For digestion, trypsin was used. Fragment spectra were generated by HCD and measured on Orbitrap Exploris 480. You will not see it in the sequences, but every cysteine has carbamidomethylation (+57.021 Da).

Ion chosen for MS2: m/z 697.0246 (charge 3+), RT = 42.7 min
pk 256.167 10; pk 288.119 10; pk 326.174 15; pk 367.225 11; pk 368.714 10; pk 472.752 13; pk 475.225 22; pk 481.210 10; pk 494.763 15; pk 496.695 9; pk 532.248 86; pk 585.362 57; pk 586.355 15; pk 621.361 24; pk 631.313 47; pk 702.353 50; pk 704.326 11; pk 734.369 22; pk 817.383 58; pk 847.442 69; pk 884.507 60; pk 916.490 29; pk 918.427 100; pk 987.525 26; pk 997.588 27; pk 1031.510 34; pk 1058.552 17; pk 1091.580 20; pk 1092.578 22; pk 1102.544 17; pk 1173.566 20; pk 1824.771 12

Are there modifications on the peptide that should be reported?
Nope.

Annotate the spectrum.
475.225 y4, 532.248 y5 +G, 631.313 y6 +V, 702.353 y7 +A, 817.383 y8 +D, 918.427 y9 +T, 1031.510 y10 +I, 1102.544 y11 +A, 1173.566 y12 +A, 256.167 b3 +ALA, 704.326 b7, 916.490 b9 +LV, 987.525 b10 +A, 1058.552 b11 +A, 288.119 TDA internal

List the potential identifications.
1. ALAETMSLVAAITDAVGQDGR | 0.99

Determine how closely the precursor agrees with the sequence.
-0.1 ppm, based on a calculated m/z of 697.0246.

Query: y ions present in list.
y4, y5, y6, y7, y8, y9, y10, y11 and y12.